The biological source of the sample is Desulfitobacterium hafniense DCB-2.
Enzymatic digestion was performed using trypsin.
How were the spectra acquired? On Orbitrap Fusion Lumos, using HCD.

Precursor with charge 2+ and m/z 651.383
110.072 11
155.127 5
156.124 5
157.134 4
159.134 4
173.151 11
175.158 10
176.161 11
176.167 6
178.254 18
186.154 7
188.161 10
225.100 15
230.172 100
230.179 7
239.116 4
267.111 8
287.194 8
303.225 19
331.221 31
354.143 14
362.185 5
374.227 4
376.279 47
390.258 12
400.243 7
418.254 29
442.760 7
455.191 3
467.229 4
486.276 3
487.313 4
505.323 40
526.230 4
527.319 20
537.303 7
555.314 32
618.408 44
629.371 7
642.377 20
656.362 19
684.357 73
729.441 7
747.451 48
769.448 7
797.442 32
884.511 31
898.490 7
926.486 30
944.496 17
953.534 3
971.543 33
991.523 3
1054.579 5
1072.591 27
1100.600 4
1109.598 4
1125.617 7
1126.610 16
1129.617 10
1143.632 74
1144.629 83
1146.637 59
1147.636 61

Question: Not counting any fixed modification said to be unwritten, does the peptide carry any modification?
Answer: Yes: a TMT 6/10/11-plex tag on the N-terminus, deamidation on Q6 and a TMT 6/10/11-plex tag on K7.

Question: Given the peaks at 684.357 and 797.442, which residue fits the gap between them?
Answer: Taking the difference yields 113.085, in agreement with leucine or isoleucine (L/I), residue mass 113.084.

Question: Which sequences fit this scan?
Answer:
1. [TMT6plex]-TSHEIQ[Deamidated]K[TMT6plex] (99%)

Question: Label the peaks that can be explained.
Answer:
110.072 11 immonium H
155.127 5 ?
156.124 5 ?
157.134 4 ?
159.134 4 ?
173.151 11 ?
175.158 10 ?
176.161 11 ?
176.167 6 ?
178.254 18 ?
186.154 7 ?
188.161 10 ?
225.100 15 SH internal
230.172 100 tag ion
230.179 7 ?
239.116 4 HE-CO internal
267.111 8 HE internal
287.194 8 ?
303.225 19 a1+
331.221 31 b1+
354.143 14 SHE internal
362.185 5 ?
374.227 4 y4++
376.279 47 y1+
390.258 12 a2+
400.243 7 b2-H2O+
418.254 29 b2+
442.760 7 y5++
455.191 3 ?
467.229 4 SHEI internal
486.276 3 y6++
487.313 4 y2-H2O+
505.323 40 y2+
526.230 4 ?
527.319 20 a3+
537.303 7 b3-H2O+
555.314 32 b3+
618.408 44 y3+
629.371 7 ?
642.377 20 p-H2O++
656.362 19 a4+
684.357 73 b4+
729.441 7 y4-H2O+
747.451 48 y4+
769.448 7 a5+
797.442 32 b5+
884.511 31 y5+
898.490 7 a6+
926.486 30 b6+
944.496 17 ?
953.534 3 y6-H2O+
971.543 33 y6+
991.523 3 ?
1054.579 5 ?
1072.591 27 ?
1100.600 4 ?
1109.598 4 ?
1125.617 7 ?
1126.610 16 ?
1129.617 10 ?
1143.632 74 ?
1144.629 83 ?
1146.637 59 ?
1147.636 61 ?

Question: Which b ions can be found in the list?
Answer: b1, b2, b3, b4, b5 and b6.

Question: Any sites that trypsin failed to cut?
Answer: None were missed.